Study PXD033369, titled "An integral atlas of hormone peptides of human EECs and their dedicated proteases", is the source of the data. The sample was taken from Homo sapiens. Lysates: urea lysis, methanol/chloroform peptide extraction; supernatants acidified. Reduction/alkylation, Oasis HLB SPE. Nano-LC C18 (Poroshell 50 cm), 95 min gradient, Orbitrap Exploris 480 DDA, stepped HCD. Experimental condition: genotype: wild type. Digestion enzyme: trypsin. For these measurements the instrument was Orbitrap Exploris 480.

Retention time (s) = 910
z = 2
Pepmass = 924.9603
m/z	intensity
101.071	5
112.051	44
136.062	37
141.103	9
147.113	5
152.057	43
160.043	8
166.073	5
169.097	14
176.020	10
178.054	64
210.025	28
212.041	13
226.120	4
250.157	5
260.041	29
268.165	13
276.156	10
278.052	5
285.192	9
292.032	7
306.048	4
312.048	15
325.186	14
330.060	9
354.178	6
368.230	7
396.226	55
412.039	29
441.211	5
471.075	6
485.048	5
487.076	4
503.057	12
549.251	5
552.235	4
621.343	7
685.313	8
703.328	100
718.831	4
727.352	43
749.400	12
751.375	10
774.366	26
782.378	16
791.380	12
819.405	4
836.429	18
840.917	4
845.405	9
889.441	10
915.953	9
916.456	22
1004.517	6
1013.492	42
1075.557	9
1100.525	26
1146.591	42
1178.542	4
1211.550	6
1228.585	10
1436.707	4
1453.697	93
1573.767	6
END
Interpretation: APVQPQQSPAAAPGGTDEK
Conf.: 99%
Modified residues: none
Mass error: +2.5 ppm
Matched intensity: 63%
Species: Homo sapiens
Order taken from the database: P5-Q6, P9-A10, P13-G14, G15-D17
Annotated peaks: 147.11 = y1, 276.16 = y2, 549.25 = y5, 703.33 = y7, 774.37 = y8, 845.41 = y9, 1013.49 = y11, 1100.53 = y12, 1228.59 = y13, 1453.70 = y15, 727.35 = y15^2, 791.38 = y16^2, 840.92 = y17^2, 889.44 = y18^2, 169.10 = b2, 268.17 = b3, 396.23 = b4, 621.34 = b6, 749.40 = b7, 836.43 = b8, 1004.52 = b10, 1075.56 = b11, 1146.59 = b12, 1573.77 = b17, 685.31 = y7-H2O, 1211.55 = y13-NH3, 782.38 = y16-H2O^2, 250.16 = b3-H2O, 819.41 = b8-NH3, 141.10 = a2, 368.23 = a4, 915.95 = precursor-H2O^2, 916.46 = precursor-NH3^2, 226.12 = internal QP, 325.19 = internal PVQ, 354.18 = internal QPQ, 441.21 = internal PQQS, 101.07 = imm. Q